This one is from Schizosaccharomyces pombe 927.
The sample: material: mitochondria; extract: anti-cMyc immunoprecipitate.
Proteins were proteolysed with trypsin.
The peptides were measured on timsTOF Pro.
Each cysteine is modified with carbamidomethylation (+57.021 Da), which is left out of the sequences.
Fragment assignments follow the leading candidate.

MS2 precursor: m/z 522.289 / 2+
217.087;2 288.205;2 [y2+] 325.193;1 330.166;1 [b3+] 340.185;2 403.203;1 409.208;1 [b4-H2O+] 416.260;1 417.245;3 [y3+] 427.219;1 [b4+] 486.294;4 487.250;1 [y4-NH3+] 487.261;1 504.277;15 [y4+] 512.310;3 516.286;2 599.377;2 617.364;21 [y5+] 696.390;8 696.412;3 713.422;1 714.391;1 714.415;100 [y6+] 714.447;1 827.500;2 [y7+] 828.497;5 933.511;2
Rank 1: TDIPLSELR, 99%
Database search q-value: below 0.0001; Protein: Triacylglycerol lipase ptl2 (ptl2, O14115); Position in protein: 434-442; Order taken from the database: T1-D2, L8-R9